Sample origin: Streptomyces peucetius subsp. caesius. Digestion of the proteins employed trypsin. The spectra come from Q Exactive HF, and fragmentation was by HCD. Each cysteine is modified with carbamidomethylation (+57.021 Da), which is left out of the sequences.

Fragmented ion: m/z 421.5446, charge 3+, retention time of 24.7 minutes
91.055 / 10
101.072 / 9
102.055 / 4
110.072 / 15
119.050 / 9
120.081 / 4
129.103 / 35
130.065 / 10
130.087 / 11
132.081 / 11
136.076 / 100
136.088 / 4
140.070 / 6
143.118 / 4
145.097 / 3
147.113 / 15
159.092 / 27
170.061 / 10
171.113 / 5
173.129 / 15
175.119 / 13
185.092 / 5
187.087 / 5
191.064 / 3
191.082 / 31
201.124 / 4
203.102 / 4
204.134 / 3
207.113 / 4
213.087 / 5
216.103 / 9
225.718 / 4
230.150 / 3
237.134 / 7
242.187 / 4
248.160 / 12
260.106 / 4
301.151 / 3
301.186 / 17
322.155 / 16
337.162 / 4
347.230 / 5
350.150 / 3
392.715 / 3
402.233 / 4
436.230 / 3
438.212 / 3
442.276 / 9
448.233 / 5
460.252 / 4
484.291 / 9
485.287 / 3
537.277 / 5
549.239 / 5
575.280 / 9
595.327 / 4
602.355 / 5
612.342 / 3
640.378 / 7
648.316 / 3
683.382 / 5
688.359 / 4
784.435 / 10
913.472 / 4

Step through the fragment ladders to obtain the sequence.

The precursor ion at m/z 421.5446 carries charge 3+, so its neutral mass is 1261.612 Da.

From the C-terminus, the y series, with water plus one proton (19.018) as its origin:
y1 147.113: +128.095 = K
y2 248.160: +101.047 = T
y3 347.230: +99.070 = V
y4 484.291: +137.061 = H
y5 612.342: +128.051 = Q
y6 683.382: +71.040 = A
y7 784.435: +101.053 = T
y8 913.472: +129.037 = E
From the last y ion up to MH+: 349.15 = perhaps W + Y (order unknown)

Reading, N- to C-terminus: {349.15}ETAQHVTK (unresolved stretches are given as masses).

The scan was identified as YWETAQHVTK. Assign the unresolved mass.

349.15: YW, 349.143 by calculation
The whole peptide comes to 1261.609 Da, against 1261.612 measured.

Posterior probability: 98%
Assignments: y1 (147.113); y2 (248.160); y3 (347.230); y4 (484.291); y5 (612.342); y6 (683.382); y7 (784.435); y7^2+ (392.715); y8 (913.472); b2 (350.150); y1-18 (129.103); y1-17 (130.087); y2-18 (230.150); y5-17 (595.327); y8-18^2+ (448.233); a2 (322.155); internal-VT-28 (173.129); internal-VT (201.124); internal-HV (237.134); internal-TAQ (301.151); internal-AQH (337.162); internal-AQHV (436.230); internal-TAQH (438.212); imm(Q) (101.072); imm(E) (102.055); imm(H) (110.072); imm(Y) (136.076); imm(W) (159.092)